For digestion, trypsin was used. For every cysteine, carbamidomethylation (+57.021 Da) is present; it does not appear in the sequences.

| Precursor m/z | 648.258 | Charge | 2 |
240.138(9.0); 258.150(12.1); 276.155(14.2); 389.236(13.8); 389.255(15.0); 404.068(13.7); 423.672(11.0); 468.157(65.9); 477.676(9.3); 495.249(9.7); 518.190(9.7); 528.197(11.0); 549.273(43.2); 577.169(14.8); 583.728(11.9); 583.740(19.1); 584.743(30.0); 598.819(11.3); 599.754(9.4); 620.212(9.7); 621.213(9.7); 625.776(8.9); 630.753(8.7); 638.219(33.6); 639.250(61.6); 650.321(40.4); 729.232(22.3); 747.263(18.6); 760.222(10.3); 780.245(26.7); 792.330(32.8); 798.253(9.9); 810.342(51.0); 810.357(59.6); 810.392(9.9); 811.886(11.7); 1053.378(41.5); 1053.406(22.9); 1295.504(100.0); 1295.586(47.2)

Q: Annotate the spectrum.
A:
276.16	y2+ +EK
389.24	y3+ +L
549.27	y4+ +C
650.32	y5+ +T
810.34	y6+ +C
1053.38	y7+ +Y(+79.97)
583.74	y8++ +L
258.15	y2-H2O+
792.33	y6-H2O+
518.19	y7-H2O++
468.16	b3-H2O+
729.23	b5-H2O+
639.25	prec-H2O++
1295.50	prec+
404.07	internal-Y(+79.97)C

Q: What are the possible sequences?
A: ELY(+79.97)CTCLEK
Confidence in the match: 99%

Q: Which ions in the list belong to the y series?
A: y2, y3, y4, y5, y6, y7 and y8.